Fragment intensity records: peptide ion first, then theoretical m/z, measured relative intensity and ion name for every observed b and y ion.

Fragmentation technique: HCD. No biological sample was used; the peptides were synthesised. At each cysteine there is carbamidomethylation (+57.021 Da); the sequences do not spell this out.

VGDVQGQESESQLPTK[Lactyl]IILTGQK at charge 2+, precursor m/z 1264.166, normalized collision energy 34
272.124;69.0 [b(3)]
332.193;26.3 [y(3)]
371.193;28.1 [b(4)]
433.241;55.0 [y(4)]
499.251;21.2 [b(5)]
546.325;61.2 [y(5)]
659.409;48.7 [y(6)]
1170.709;100.0 [y(10)]

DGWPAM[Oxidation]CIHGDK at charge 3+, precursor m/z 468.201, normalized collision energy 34
147.113;89.5 [y(1)]
173.056;9.4 [b(2)]
262.140;29.8 [y(2)]
319.161;100.0 [y(3)]
359.135;29.2 [b(3)]
456.220;80.3 [y(4)]
522.734;14.8 [y(9)^2+]
569.304;22.8 [y(5)]

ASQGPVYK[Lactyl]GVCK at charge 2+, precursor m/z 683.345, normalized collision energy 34
147.113;14.4 [y(1)]
159.076;12.6 [b(2)]
287.135;5.0 [b(3)]
344.156;15.7 [b(4)]
441.209;1.2 [b(5)]
463.233;13.7 [y(4)]
540.278;6.8 [b(6)]
540.281;25.0 [y(9)^2+]
703.341;1.6 [b(7)]
960.479;3.8 [b(9)]
1079.555;100.0 [y(9)]

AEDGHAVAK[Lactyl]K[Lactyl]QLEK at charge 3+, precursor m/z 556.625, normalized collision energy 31
147.113;100.0 [y(1)]
201.087;32.7 [b(2)]
389.239;13.8 [y(3)]
459.269;13.3 [y(6)^2+]
510.194;12.4 [b(5)]
517.298;9.0 [y(4)]
648.370;13.9 [y(10)^2+]
676.880;6.3 [y(11)^2+]
680.300;5.9 [b(7)]
717.414;3.5 [y(5)]
734.394;8.6 [y(12)^2+]
751.337;2.1 [b(8)]
798.915;7.7 [y(13)^2+]
917.530;12.5 [y(6)]
951.453;3.8 [b(9)]
988.567;17.8 [y(7)]
1087.636;12.6 [y(8)]
1158.673;12.9 [y(9)]

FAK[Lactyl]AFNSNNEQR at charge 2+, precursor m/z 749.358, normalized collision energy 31
175.119;23.4 [y(1)]
219.113;12.9 [b(2)]
303.178;17.0 [y(2)]
376.192;0.2 [b(6)^2+]
419.229;100.0 [b(3)]
431.194;0.1 [y(7)^2+]
432.220;8.0 [y(3)]
490.266;20.0 [b(4)]
504.728;0.9 [y(8)^2+]
533.751;0.7 [b(9)^2+]
540.247;0.5 [y(9)^2+]
546.263;10.7 [y(4)]
637.334;2.3 [b(5)]
640.305;5.1 [y(10)^2+]
660.306;13.0 [y(5)]
662.302;0.8 [b(11)^2+]
747.338;30.5 [y(6)]
751.377;0.9 [b(6)]
838.409;0.1 [b(7)]
861.381;49.3 [y(7)]
952.452;0.1 [b(8)]
1008.449;71.5 [y(8)]
1066.495;0.1 [b(9)]
1079.486;92.0 [y(9)]
1195.538;0.2 [b(10)]
1279.603;13.5 [y(10)]
1350.640;1.1 [y(11)]

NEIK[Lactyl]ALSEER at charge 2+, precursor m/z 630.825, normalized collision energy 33
175.119;35.7 [y(1)]
244.093;61.1 [b(2)]
304.162;17.4 [y(2)]
357.177;24.4 [b(3)]
433.204;4.9 [y(3)]
452.740;5.0 [y(7)^2+]
509.282;5.0 [y(8)^2+]
520.236;29.4 [y(4)]
557.293;4.4 [b(4)]
628.330;2.4 [b(5)]
633.320;36.9 [y(5)]
704.357;87.8 [y(6)]
904.473;100.0 [y(7)]
1017.557;45.6 [y(8)]

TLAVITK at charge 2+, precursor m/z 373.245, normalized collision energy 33
147.113;35.3 [y(1)]
215.139;43.6 [b(2)]
248.160;100.0 [y(2)]
286.176;7.2 [b(3)]
361.245;40.3 [y(3)]
385.245;10.3 [b(4)]
460.313;16.0 [y(4)]
531.350;50.9 [y(5)]
644.434;5.9 [y(6)]

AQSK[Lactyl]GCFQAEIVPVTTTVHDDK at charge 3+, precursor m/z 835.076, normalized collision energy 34
147.113;3.4 [y(1)]
200.103;13.8 [b(2)]
262.140;5.7 [y(2)]
287.135;4.7 [b(3)]
377.167;3.0 [y(3)]
458.722;1.3 [y(8)^2+]
487.251;4.6 [b(4)]
514.226;28.5 [y(4)]
525.737;1.2 [b(9)^2+]
544.273;1.4 [b(5)]
556.783;12.9 [y(10)^2+]
613.294;9.8 [y(5)]
714.342;8.4 [y(6)]
815.389;10.8 [y(7)]
844.919;4.4 [b(15)^2+]
916.437;33.1 [y(8)]
945.967;13.1 [b(17)^2+]
1015.505;7.8 [y(9)]
1112.558;100.0 [y(10)]
1211.627;13.1 [y(11)]
1324.711;3.8 [y(12)]
1453.753;3.1 [y(13)]
1524.790;2.4 [y(14)]

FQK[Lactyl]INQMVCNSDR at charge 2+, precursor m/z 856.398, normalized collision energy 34
175.119;81.2 [y(1)]
276.134;32.5 [b(2)]
290.146;6.9 [y(2)]
377.178;7.3 [y(3)]
476.250;100.0 [b(3)]
491.221;14.6 [y(4)]
589.334;8.1 [b(4)]

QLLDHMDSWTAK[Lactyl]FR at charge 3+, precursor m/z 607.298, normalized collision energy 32
175.119;33.3 [y(1)]
242.150;21.4 [b(2)]
261.655;5.0 [y(3)^2+]
322.187;38.9 [y(2)]
347.698;3.7 [y(5)^2+]
440.737;2.1 [y(6)^2+]
470.261;3.9 [b(4)]
522.303;92.2 [y(3)]
593.341;72.5 [y(4)]
675.817;3.3 [y(10)^2+]
694.388;100.0 [y(5)]
733.330;9.2 [y(11)^2+]
853.387;0.9 [b(7)]
880.468;16.5 [y(6)]
940.419;4.0 [b(8)]
967.500;21.8 [y(7)]
1082.526;21.4 [y(8)]
1126.499;0.8 [b(9)]
1213.567;7.8 [y(9)]

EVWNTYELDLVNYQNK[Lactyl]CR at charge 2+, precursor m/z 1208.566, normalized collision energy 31
175.119;100.0 [y(1)]
229.118;26.0 [b(2)]
415.198;31.3 [b(3)]
529.241;44.8 [b(4)]
630.288;29.0 [b(5)]
649.309;13.0 [y(4)]
793.352;15.7 [b(6)]
922.394;37.4 [b(7)]
1041.494;4.5 [b(16)^2+]
1150.505;11.4 [b(9)]
1263.589;6.2 [b(10)]

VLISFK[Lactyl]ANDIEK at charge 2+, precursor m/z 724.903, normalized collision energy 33
147.113;10.3 [y(1)]
213.160;90.7 [b(2)]
276.155;7.9 [y(2)]
326.244;6.5 [b(3)]
389.239;8.3 [y(3)]
413.276;3.7 [b(4)]
445.235;2.7 [y(7)^2+]
504.266;9.3 [y(4)]
518.769;10.2 [y(8)^2+]
560.344;1.3 [b(5)]
562.285;2.3 [y(9)^2+]
618.309;18.5 [y(5)]
618.827;1.5 [y(10)^2+]
689.346;46.3 [y(6)]
889.463;42.7 [y(7)]
1036.531;35.3 [y(8)]
1060.567;1.4 [b(9)]
1123.563;100.0 [y(9)]
1236.647;38.4 [y(10)]
1349.731;3.7 [y(11)]